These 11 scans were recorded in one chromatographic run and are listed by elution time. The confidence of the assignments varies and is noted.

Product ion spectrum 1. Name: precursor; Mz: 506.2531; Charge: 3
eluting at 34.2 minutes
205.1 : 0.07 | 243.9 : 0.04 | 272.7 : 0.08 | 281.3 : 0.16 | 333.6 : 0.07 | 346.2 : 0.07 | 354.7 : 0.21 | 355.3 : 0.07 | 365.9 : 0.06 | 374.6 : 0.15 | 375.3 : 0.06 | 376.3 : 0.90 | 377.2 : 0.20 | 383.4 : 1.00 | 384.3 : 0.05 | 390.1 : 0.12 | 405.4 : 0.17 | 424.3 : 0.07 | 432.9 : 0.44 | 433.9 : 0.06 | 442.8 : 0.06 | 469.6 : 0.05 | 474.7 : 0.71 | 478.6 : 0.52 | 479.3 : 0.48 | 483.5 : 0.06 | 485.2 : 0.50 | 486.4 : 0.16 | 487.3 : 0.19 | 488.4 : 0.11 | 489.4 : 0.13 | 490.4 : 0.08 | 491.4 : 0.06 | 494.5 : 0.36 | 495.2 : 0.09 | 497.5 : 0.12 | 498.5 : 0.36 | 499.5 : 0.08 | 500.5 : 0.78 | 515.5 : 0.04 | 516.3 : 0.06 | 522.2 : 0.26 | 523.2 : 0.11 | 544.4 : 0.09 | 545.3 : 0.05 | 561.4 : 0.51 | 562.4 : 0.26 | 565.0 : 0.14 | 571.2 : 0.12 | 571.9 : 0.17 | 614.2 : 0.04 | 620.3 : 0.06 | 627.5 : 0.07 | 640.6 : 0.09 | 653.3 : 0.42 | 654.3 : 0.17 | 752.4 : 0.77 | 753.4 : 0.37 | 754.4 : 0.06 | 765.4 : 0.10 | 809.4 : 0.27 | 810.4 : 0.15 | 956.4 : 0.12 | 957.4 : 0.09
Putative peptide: not identified
Observed mass: 1515.737 Da

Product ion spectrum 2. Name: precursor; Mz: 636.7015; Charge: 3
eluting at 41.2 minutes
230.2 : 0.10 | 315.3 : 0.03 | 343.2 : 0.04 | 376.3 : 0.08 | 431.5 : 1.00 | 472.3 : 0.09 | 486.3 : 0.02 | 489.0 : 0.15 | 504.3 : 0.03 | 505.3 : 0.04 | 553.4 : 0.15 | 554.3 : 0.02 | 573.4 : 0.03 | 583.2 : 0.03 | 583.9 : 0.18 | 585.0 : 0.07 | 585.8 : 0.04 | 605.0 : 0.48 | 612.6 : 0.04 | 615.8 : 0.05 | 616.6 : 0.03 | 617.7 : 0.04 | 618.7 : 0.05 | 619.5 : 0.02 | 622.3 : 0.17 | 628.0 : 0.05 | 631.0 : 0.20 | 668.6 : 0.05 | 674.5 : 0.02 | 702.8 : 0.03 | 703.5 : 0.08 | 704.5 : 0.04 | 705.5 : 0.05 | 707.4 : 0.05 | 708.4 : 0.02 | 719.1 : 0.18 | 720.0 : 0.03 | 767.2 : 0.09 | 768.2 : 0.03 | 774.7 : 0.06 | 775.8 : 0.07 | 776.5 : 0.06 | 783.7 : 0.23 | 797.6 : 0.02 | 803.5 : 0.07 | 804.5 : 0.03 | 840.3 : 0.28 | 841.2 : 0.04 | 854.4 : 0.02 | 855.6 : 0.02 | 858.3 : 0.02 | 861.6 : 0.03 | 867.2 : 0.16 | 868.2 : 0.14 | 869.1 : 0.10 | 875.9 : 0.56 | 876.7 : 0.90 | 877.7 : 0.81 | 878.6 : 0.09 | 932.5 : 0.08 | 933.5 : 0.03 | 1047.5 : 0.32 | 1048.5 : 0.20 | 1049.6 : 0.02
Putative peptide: (tmt)-LETTEEDK(tmt)QK(tmt) (confidence 99%)
Modified residues: a TMT 6/10/11-plex tag on the N-terminus, a TMT 6/10/11-plex tag on K8 and a TMT 6/10/11-plex tag on K10; Protein: tRNA methyltransferase 10 homolog C (TRMT10C, Q7L0Y3); Observed mass: 1907.083 Da
Matched peaks: y3^2 at 431.5 | b7 at 1047.5 | y9^2 at 783.7 | b7+i at 1048.5 | parent-H2O^3 at 631.0 | y8^2 at 719.1 | y5^2 at 553.4 | y4^2 at 489.0 | b9^2 at 767.2 | b2 at 472.3 | y1 at 376.3 | b6 at 932.5 | b5 at 803.5 | y7^2 at 668.6 | b1 at 343.2 | b3 at 573.4 | y2 at 504.3 | b8^2 at 702.8 | b5+i at 804.5 | y3 at 861.6 | b6+i at 933.5 | a1 at 315.3 | b4 at 674.5

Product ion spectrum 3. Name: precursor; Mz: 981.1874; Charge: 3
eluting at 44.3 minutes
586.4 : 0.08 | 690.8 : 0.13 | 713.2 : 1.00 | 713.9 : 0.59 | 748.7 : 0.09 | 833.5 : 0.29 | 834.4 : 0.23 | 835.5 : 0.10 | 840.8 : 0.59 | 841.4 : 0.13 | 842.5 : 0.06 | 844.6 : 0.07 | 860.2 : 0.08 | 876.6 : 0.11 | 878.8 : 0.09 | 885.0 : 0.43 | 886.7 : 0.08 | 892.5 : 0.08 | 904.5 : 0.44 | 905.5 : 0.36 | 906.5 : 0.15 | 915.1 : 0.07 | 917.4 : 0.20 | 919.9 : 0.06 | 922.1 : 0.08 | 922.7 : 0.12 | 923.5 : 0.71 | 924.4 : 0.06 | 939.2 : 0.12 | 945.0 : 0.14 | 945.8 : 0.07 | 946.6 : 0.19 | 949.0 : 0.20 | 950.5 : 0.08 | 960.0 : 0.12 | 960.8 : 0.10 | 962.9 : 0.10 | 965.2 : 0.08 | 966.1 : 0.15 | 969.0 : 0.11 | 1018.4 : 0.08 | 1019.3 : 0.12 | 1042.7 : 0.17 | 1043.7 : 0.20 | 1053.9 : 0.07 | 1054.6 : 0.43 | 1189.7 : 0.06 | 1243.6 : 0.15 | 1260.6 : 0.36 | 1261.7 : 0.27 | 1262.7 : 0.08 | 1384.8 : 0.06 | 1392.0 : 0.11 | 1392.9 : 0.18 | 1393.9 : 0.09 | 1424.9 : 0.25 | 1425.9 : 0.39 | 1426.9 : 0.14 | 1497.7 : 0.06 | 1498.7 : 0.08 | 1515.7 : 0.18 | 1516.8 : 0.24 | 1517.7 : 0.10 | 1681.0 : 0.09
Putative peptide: (tmt)-AQTSTDAPTSAPSAPPSTPTPSAGK(tmt)R as its M+2 isotope (confidence 90%)
Modified residues: a TMT 6/10/11-plex tag on the N-terminus and a TMT 6/10/11-plex tag on K25; Protein: SURP and G-patch domain-containing protein 1 (SUGP1, Q8IWZ8); Observed mass: 2940.540 Da (M+2 peak)
Matched peaks: y12^2 at 713.2 | y15^2 at 840.8 | b7 at 904.5 | b11 at 1260.6 | b6 at 833.5 | b11+i at 1261.7 | y12 at 1424.9 | b14 at 1515.7 | y8 at 1042.7 | b11-NH3 at 1243.6 | y13^2 at 748.7 | b14-NH3 at 1498.7 | y6 at 844.6 | y17^2 at 919.9 | b10 at 1189.7 | b14-H2O at 1497.7

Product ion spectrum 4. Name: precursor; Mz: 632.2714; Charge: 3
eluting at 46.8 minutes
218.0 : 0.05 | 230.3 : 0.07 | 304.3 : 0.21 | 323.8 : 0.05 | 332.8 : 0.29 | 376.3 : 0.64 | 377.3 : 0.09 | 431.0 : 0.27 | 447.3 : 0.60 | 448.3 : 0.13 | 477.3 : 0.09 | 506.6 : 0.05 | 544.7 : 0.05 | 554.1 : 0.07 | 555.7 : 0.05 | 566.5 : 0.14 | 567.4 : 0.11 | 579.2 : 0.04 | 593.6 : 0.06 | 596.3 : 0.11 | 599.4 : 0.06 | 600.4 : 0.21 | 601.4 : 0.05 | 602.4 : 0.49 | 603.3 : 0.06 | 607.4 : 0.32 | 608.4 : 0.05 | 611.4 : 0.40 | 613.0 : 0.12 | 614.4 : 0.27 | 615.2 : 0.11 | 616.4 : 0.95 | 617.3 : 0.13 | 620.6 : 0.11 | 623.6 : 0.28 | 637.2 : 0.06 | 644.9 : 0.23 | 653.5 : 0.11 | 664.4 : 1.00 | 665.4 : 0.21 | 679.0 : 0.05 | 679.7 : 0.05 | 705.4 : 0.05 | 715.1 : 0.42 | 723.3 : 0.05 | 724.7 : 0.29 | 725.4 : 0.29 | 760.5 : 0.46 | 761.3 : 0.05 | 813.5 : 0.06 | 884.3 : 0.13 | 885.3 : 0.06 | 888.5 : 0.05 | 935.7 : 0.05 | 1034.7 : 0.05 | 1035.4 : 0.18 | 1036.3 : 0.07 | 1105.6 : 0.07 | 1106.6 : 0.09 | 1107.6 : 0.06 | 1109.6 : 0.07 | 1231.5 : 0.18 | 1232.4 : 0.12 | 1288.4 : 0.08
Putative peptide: (tmt)-SC(cam)C(cam)SC(cam)C(triox)PVGC(cam)AK(tmt) (confidence 90%)
Modified residues: a TMT 6/10/11-plex tag on the N-terminus, carbamidomethylation on C2, carbamidomethylation on C3, carbamidomethylation on C5, trioxidation on C6, carbamidomethylation on C10 and a TMT 6/10/11-plex tag on K12; Observed mass: 1893.792 Da
Matched peaks: y4 at 664.4 | b8^2 at 616.4 | y1 at 376.3 | y2 at 447.3 | b11^2 at 760.5 | y3 at 607.4 | b10^2 at 724.7 | y4^2 at 332.8 | y6^2 at 431.0 | b9^2 at 644.9 | y3^2 at 304.3 | y4+i at 665.4 | b6 at 1035.4 | b8 at 1231.5 | b7^2 at 566.5 | y2+i at 448.3 | b5 at 884.3 | b8+i at 1232.4 | y1+i at 377.3 | b2 at 477.3 | b9 at 1288.4 | b6+i at 1036.3 | b3 at 637.2 | b5+i at 885.3 | y3+i at 608.4

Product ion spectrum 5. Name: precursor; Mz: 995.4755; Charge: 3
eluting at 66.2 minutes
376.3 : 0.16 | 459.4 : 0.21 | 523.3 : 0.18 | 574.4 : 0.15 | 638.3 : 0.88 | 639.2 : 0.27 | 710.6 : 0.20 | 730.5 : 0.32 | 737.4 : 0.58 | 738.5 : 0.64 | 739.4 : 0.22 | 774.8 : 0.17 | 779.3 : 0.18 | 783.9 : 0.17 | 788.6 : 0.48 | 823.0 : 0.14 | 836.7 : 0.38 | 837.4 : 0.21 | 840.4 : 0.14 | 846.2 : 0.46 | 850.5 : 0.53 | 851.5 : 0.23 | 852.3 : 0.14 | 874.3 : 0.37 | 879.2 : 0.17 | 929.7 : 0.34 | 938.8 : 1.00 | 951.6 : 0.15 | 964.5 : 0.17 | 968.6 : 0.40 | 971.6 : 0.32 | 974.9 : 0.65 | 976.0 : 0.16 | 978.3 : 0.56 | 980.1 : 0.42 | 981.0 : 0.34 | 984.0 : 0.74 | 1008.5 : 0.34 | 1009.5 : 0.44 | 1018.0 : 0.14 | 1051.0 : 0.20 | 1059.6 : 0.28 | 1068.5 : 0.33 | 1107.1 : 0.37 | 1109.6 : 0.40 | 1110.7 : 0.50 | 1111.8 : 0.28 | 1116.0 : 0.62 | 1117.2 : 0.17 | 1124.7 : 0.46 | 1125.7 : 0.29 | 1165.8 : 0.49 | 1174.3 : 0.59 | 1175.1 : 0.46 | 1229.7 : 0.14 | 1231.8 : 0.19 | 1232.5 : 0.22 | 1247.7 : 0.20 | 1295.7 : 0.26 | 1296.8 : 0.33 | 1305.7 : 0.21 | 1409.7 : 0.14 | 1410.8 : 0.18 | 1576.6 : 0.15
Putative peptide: (tmt)-HTQENC(cam)ETW(kyn)GVNGETGTLVDM(ox)K(tmt) (confidence 85%)
Modified residues: a TMT 6/10/11-plex tag on the N-terminus, carbamidomethylation on C6, oxidation to kynurenine on W9, oxidation on M21 and a TMT 6/10/11-plex tag on K22; Protein: T-complex protein 1 subunit gamma (CCT3, P49368); Observed mass: 2983.405 Da
Matched peaks: b14^2 at 938.8 | y3 at 638.3 | b19^2 at 1174.3 | y4 at 737.4 | y5 at 850.5 | b11^2 at 788.6 | b18^2 at 1124.7 | y8 at 1109.6 | b13^2 at 874.3 | y7 at 1008.5 | y3+i at 639.2 | y10 at 1295.7 | y5+i at 851.5 | b9^2 at 710.6 | b20^2 at 1231.8 | b11-H2O^2 at 779.3 | y2 at 523.3 | y1 at 376.3 | y6 at 951.6 | b8 at 1229.7 | y11 at 1409.7

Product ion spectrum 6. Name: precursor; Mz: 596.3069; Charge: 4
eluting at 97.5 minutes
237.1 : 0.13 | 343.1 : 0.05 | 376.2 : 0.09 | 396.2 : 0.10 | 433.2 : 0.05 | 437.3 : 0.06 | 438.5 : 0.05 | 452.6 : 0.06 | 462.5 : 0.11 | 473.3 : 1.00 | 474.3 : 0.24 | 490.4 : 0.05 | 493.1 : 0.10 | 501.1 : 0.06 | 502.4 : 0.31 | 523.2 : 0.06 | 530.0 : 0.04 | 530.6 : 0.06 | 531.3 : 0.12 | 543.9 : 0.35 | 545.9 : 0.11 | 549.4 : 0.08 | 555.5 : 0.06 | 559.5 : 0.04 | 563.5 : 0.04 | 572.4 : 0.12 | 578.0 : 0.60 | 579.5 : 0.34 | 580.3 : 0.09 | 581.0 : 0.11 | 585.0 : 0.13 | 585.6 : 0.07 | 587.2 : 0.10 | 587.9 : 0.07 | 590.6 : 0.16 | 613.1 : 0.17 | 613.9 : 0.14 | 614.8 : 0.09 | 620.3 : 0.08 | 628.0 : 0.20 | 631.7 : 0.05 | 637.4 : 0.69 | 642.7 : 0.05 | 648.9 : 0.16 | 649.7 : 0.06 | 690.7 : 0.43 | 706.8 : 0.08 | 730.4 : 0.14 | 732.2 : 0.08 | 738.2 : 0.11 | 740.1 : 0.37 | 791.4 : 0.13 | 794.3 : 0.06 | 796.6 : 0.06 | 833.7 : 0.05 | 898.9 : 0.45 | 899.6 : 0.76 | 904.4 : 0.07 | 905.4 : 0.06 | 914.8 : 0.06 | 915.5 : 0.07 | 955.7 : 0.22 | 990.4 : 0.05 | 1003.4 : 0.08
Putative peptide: (tmt)-IEGDM(ox)IVC(triox)AAYAHELPK(tmt) (confidence 90%)
Modified residues: a TMT 6/10/11-plex tag on the N-terminus, oxidation on M5, trioxidation on C8 and a TMT 6/10/11-plex tag on K17; Protein: Large ribosomal subunit protein uL18 (RPL5, P46777); Observed mass: 2381.198 Da
Matched peaks: y2 at 473.3 | b8^2 at 578.0 | b14^2 at 898.9 | y10^2 at 690.7 | y11^2 at 740.1 | y7^2 at 543.9 | y8^2 at 579.5 | b7^2 at 502.4 | y2+i at 474.3 | b15^2 at 955.7 | b10^2 at 648.9 | b11^2 at 730.4 | y2^2 or b2^2 at 237.1 | b5 at 791.4 | y12^3 at 531.3 | y6^2 at 462.5 | y1 at 376.2 | b7 at 1003.4 | b6 at 904.4 | y12^2 at 796.6 | b1 at 343.1

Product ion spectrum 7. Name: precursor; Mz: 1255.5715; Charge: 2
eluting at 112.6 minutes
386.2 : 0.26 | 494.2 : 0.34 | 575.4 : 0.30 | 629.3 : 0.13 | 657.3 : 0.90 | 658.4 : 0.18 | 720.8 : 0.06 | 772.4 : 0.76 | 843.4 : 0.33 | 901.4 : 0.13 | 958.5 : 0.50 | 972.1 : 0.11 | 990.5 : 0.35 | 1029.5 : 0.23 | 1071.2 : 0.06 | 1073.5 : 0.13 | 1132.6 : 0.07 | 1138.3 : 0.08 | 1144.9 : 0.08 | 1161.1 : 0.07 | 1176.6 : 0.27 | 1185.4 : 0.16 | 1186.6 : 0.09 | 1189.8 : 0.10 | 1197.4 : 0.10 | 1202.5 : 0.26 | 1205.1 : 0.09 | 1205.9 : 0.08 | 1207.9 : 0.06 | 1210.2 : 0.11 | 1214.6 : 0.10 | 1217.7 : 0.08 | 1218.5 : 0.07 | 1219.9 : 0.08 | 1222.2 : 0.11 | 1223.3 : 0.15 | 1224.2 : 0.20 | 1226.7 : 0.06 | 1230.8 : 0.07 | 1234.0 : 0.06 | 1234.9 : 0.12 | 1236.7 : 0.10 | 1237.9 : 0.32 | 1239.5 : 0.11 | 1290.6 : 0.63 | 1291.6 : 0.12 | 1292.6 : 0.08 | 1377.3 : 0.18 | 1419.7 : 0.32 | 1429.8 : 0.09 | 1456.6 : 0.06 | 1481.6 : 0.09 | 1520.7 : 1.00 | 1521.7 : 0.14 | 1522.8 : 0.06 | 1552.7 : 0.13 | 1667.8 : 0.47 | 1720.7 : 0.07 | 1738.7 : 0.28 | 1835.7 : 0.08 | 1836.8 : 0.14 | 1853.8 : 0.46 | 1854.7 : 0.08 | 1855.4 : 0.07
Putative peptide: (tmt)-LC(triox)YDAFTENM(ox)AGENQLLER (confidence 85%)
Modified residues: a TMT 6/10/11-plex tag on the N-terminus, trioxidation on C2 and oxidation on M10; Protein: DNA-dependent protein kinase catalytic subunit (PRKDC, P78527); Observed mass: 2509.128 Da
Matched peaks: y13 at 1520.7 | b3 at 657.3 | b4 or y6 at 772.4 | y11 at 1290.6 | y8 at 958.5 | y14 at 1667.8 | y16 at 1853.8 | b6 at 990.5 | b2 at 494.2 | b5 at 843.4 | y12 at 1419.7 | b13 or y15 at 1738.7 | y10 at 1176.6 | b8-H2O at 1202.5 | y9 at 1029.5 | y5 at 658.4 | y13+i at 1521.7 | y16-NH3 at 1836.8 | b11 at 1552.7 | y7 at 901.4 | b7-H2O at 1073.5 | a3 at 629.3 | y11+i at 1291.6 | b10 at 1481.6 | y16+i at 1854.7

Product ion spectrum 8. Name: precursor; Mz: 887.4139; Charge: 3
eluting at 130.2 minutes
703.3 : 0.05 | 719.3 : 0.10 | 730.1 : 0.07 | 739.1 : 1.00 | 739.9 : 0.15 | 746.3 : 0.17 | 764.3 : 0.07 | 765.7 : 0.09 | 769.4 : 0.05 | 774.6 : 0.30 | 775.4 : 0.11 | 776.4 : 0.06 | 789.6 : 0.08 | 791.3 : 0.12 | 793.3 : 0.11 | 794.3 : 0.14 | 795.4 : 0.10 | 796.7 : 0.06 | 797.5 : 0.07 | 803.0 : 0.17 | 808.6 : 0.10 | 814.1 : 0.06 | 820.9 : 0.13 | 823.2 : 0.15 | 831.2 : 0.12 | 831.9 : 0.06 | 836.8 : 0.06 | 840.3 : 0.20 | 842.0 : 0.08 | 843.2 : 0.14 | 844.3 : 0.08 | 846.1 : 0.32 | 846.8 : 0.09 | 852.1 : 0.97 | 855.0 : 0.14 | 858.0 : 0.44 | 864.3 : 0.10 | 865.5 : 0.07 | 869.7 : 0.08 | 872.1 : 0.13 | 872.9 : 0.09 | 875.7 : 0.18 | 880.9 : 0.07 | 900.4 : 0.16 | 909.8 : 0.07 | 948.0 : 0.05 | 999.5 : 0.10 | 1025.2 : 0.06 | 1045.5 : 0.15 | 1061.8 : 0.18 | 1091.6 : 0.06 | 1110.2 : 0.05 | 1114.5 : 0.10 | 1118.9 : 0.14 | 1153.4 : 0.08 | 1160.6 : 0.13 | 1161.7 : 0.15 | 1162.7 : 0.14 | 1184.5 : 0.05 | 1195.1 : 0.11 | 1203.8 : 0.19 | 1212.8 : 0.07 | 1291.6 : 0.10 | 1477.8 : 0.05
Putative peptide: (tmt)-VYINYYDMNAANVGW(kyn)NNSTFA (confidence 40%)
Observed mass: 2659.220 Da
Matched peaks: b10^2 at 739.1 | b11^2 at 774.6 | b16^2 at 1061.8 | y8 at 900.4 | b6 at 1045.5 | y7 at 843.2 | b17^2 at 1118.9 | b13-H2O^2 at 872.1 | b7 at 1160.6 | b8 at 1291.6 | b4 at 719.3 | y9 at 999.5 | y7+i at 844.3 | b19^2 at 1212.8 | y11 at 1184.5

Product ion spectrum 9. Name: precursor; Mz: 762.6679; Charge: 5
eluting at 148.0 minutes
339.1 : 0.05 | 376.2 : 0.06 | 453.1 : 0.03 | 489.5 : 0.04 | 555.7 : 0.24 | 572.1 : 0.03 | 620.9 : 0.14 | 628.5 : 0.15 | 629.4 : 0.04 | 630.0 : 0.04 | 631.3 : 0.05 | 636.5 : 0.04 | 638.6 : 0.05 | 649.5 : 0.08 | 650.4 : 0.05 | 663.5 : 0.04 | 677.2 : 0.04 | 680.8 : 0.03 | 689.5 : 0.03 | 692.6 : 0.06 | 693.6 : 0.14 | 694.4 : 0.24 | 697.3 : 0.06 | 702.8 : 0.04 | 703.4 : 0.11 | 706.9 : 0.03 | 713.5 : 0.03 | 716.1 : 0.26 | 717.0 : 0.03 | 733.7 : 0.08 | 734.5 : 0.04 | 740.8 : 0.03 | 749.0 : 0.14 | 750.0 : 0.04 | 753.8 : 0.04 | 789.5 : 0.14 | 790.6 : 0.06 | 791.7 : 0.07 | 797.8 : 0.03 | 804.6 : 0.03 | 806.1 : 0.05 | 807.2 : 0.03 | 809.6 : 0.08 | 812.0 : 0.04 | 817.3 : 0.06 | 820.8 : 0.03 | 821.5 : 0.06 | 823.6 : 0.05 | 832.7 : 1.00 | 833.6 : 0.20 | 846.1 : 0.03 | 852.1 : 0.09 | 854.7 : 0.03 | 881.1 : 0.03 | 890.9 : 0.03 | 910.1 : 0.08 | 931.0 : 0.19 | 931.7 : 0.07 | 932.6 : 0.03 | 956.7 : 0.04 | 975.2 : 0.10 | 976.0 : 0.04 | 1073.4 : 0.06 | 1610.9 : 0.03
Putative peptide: (tmt)-IMLTTPQQIQLNPLQPVPVVK(tmt)PAVLPGTK(tmt) as its M+1 isotope (confidence 90%)
Modified residues: a TMT 6/10/11-plex tag on the N-terminus, a TMT 6/10/11-plex tag on K21 and a TMT 6/10/11-plex tag on K29; Protein: Transcription initiation factor TFIID subunit 4 (TAF4, O00268); Observed mass: 3808.303 Da (M+1 peak)
Matched peaks: y12^2 at 832.7 | y14^2 at 931.0 | b9^2 at 628.5 | b11^2 at 749.0 | b5 at 789.5 | y14^3 at 620.9 | b15^2 or y23^3 at 975.2 | y20^3 at 852.1 | y1 at 376.2 | b5+i at 790.6 | y4 at 631.3 | b12 at 1610.9

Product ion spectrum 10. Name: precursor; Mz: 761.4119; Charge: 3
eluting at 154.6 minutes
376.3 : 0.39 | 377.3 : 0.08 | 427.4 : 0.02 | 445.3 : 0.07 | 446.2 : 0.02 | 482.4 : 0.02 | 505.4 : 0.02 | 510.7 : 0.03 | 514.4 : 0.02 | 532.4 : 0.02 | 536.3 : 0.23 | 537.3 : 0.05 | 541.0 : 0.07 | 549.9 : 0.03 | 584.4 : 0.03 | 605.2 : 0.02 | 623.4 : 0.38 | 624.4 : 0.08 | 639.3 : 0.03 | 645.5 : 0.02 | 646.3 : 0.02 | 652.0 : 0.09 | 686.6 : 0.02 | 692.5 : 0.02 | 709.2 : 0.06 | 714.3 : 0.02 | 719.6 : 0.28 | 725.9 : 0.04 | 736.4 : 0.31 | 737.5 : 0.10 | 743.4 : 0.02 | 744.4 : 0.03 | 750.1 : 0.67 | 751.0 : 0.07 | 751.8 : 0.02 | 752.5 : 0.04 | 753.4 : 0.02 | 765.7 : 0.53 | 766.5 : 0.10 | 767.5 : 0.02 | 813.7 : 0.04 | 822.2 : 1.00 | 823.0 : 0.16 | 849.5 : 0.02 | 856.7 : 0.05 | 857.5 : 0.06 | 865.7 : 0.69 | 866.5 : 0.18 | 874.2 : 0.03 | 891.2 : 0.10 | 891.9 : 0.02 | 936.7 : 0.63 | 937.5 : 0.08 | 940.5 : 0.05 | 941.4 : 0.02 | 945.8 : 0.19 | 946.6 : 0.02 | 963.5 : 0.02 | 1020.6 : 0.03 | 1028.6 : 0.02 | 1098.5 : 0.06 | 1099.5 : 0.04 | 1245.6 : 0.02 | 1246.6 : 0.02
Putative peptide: (tmt)-M(ox)EFPDLGK(tmt)HC(cam)SEK(tmt) as its M+1 isotope (confidence 60%)
Observed mass: 2281.214 Da (M+1 peak)
Matched peaks: b9^2 at 765.7 | y1 at 376.3 | y5^2 at 445.3 | y8^2 at 709.2 | y4 at 752.5 | y2 at 505.4 | y4+i at 753.4

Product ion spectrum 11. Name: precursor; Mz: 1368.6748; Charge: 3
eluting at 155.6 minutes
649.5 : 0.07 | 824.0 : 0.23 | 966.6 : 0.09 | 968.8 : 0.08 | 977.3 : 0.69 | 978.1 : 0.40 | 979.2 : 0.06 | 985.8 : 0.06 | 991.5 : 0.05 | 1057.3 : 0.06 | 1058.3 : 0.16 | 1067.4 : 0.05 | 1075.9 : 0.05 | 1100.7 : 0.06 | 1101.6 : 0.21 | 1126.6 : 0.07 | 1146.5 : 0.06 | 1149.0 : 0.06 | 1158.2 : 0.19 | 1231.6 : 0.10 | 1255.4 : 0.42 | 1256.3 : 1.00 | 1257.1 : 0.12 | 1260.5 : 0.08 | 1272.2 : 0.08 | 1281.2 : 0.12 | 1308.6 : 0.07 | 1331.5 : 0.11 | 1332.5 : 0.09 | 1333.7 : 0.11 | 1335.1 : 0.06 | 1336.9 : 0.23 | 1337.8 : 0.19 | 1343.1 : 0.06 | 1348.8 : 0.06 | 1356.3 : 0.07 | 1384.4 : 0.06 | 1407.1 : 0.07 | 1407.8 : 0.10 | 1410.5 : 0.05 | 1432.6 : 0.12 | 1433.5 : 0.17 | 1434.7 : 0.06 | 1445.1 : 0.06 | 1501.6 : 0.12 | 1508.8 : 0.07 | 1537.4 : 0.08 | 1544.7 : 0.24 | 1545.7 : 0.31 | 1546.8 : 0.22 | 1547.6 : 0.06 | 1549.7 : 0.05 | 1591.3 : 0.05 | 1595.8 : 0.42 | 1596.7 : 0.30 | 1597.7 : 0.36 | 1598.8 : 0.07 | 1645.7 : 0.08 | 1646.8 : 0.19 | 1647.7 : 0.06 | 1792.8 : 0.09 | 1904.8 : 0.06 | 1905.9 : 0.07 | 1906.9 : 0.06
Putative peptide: (tmt)-SN(deam)GLGPVM(ox)SGNTAYPVISC(cam)PPLTPDWGVQDVWSSLR (confidence 45%); or (tmt)-SNGLGPVM(ox)SGN(deam)TAYPVISC(cam)PPLTPDWGVQDVWSSLR (confidence 15%)
Same sequence; the site is what is uncertain.
Observed mass: 4103.003 Da
Matched peaks, taking the likeliest candidate: y17^2 at 977.3 | b14 at 1595.8 | y22^2 at 1255.4 | b14+i at 1596.7 | y13 at 1544.7 | y23^2 at 1336.9 | b13 at 1432.6 | y14 at 1645.7 | b11 at 1260.5 | b17+i at 1905.9 | y18^2 at 1057.3 | b17 at 1904.8 | y19^2 at 1100.7 | b19-H2O^2 at 1067.4

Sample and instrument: Derived from Homo sapiens. Sample details: fraction: 17. The enzyme used for digestion was trypsin. Fragmentation: CID; instrument: Orbitrap Fusion Lumos. Fragment tolerance: 0.5 m/z.